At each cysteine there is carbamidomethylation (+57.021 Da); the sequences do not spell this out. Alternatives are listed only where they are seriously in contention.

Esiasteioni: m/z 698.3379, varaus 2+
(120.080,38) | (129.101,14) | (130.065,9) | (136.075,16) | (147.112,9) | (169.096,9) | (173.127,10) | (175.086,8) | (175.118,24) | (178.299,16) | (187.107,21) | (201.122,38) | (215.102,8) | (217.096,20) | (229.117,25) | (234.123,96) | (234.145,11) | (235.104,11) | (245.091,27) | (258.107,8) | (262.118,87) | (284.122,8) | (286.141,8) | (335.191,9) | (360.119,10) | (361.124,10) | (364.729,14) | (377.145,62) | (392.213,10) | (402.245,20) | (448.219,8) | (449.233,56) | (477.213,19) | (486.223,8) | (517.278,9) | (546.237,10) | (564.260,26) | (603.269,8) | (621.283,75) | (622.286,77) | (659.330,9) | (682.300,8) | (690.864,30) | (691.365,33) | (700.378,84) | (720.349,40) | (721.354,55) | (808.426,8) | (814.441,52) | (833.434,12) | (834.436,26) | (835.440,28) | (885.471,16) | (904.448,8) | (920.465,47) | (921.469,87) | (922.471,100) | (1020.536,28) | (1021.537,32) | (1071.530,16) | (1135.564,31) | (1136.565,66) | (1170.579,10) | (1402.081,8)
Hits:
- NFDVSLVGN[Deamidated]GGTSK (very strong)
Elemental formula: C59H94N16O23 | Theoretical neutral mass: 1394.6678 Da | Error: -4.7 ppm | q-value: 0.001 | Precursor neutral mass: 1394.661 Da
Fragment matches:
(120.080,38) (immonium F) | (129.101,14) (y1-H2O) | (130.065,9) (unassigned) | (136.075,16) (unassigned) | (147.112,9) (y1) | (169.096,9) (unassigned) | (173.127,10) (unassigned) | (175.086,8) (unassigned) | (175.118,24) (unassigned) | (178.299,16) (unassigned) | (187.107,21) (unassigned) | (201.122,38) (unassigned) | (215.102,8) (unassigned) | (217.096,20) (unassigned) | (229.117,25) (unassigned) | (234.123,96) (a2) | (234.145,11) (y2) | (235.104,11) (unassigned) | (245.091,27) (b2-NH3) | (258.107,8) (unassigned) | (262.118,87) (b2) | (284.122,8) (unassigned) | (286.141,8) (unassigned) | (335.191,9) (y3) | (360.119,10) (b3-NH3) | (361.124,10) (unassigned) | (364.729,14) (unassigned) | (377.145,62) (b3) | (392.213,10) (y4) | (402.245,20) (unassigned) | (448.219,8) (unassigned) | (449.233,56) (y5) | (477.213,19) (unassigned) | (486.223,8) (unassigned) | (517.278,9) (unassigned) | (546.237,10) (unassigned) | (564.260,26) (y6) | (603.269,8) (y7-H2O) | (621.283,75) (y7) | (622.286,77) (unassigned) | (659.330,9) (unassigned) | (682.300,8) (unassigned) | (690.864,30) (unassigned) | (691.365,33) (unassigned) | (700.378,84) (unassigned) | (720.349,40) (y8) | (721.354,55) (unassigned) | (808.426,8) (unassigned) | (814.441,52) (unassigned) | (833.434,12) (y9) | (834.436,26) (unassigned) | (835.440,28) (unassigned) | (885.471,16) (unassigned) | (904.448,8) (unassigned) | (920.465,47) (y10) | (921.469,87) (unassigned) | (922.471,100) (unassigned) | (1020.536,28) (unassigned) | (1021.537,32) (unassigned) | (1071.530,16) (unassigned) | (1135.564,31) (unassigned) | (1136.565,66) (unassigned) | (1170.579,10) (unassigned) | (1402.081,8) (unassigned)

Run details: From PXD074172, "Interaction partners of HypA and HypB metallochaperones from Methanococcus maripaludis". The sample was sourced from Methanococcus maripaludis. Sample conditions: material: Strep-Tactin affinity-purified protein complexes. Cleavage enzyme: trypsin. Instrument: Orbitrap Fusion Lumos.